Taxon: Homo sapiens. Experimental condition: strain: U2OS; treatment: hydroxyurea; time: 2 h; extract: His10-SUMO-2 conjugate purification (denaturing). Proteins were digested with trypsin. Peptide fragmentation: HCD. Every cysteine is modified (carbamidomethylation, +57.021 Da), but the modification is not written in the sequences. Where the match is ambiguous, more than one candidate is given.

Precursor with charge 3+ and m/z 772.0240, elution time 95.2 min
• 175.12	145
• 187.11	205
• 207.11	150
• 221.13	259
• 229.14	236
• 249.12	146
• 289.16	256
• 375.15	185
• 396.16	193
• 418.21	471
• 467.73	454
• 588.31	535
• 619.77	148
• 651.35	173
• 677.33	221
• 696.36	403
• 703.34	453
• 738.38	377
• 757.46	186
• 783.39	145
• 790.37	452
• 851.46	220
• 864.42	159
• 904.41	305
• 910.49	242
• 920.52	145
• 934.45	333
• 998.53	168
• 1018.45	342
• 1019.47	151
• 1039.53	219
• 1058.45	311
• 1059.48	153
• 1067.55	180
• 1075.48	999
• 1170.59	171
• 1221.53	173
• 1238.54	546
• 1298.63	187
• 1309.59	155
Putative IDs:
  TFM(+15.99)PIAWAAAYGNNSDGIENR 99%
Modifications: oxidation on M3
Elemental formula: C101H148N28O33S
Monoisotopic mass: 2313.0484 Da
Mass error: +0.8 ppm
Intensity explained: 59%
Cleavages seen: 15 of 20
Measured neutral mass: 2313.050 Da
Order taken from the database: T1-F2, P4-A6, W7-A8, G17-I18
Ions assigned:
- y10, 1075.48
- y11, 1238.54
- y5, 588.31
- y3, 418.21
- y6, 703.34
- y7, 790.37
- y9, 1018.45
- b8, 934.45
- y10-NH3, 1058.45
- y8, 904.41
- a2, 221.13
- y2, 289.16
- b6, 677.33
- b3, 396.16
- y11-NH3, 1221.53
- y12, 1309.59
- y11 2+, 619.77
- b2, 249.12
- y1, 175.12